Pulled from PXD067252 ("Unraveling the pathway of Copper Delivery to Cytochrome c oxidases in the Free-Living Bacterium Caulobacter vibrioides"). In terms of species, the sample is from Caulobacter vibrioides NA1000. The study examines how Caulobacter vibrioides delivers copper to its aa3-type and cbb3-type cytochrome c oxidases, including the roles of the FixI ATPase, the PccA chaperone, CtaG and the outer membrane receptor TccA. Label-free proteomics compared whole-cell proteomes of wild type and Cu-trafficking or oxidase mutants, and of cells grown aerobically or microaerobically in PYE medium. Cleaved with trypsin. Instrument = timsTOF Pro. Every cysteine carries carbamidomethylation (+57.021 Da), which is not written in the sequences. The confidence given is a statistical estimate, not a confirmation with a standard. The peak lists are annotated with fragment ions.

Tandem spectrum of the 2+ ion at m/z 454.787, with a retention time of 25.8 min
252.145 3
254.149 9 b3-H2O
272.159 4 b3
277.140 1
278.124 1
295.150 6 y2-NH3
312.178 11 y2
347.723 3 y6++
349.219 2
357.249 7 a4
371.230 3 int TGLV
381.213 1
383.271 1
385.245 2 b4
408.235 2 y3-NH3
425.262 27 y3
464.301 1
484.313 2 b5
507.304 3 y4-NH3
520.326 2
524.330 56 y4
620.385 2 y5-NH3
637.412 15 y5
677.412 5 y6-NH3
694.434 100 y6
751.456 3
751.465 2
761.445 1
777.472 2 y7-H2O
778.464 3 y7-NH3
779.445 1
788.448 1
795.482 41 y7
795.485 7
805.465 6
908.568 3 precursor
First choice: LTGLVIHR (prob. 99%)
PTMs: none
Chemical formula: C41H73N13O10
Theoretical neutral mass: 907.5603 Da
Explained intensity: 90%
Bonds covered: 6 of 7
Protein's organism: Caulobacter vibrioides
Precursor neutral mass: 907.559 Da
Stretches of unproven order: H7-R8